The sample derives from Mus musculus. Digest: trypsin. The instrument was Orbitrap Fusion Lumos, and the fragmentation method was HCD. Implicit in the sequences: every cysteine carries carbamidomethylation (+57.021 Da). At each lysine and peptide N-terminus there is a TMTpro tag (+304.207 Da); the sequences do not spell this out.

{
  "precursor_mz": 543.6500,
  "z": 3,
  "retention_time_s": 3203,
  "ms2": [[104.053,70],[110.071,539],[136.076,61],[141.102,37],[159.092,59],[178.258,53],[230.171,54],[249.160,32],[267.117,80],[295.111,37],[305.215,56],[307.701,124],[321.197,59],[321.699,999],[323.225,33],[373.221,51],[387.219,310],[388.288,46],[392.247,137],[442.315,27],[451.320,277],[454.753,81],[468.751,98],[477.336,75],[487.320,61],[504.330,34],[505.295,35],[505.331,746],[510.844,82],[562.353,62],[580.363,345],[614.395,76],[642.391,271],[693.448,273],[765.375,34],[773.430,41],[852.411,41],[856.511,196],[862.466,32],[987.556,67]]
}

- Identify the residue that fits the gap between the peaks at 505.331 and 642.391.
  The two peaks differ by 137.060; this matches histidine (H), residue mass 137.059.

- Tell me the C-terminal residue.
  K = lysine.

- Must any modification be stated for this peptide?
  No, there is none to report.

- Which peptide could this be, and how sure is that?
  SLHMYLEK
Confidence: 99%

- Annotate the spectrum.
  104.05 imm M; 110.07 imm H; 136.08 imm Y; 267.12 internal MY-CO; 295.11 internal MY; 305.22 whole tag; 321.70 b3++; 387.22 b4++; 392.25 b1; 451.32 y1; 468.75 b5++; 477.34 a2; 487.32 b2-H2O; 505.33 b2; 562.35 y2-H2O; 580.36 y2; 614.40 a3; 642.39 b3; 693.45 y3; 773.43 b4; 856.51 y4; 987.56 y5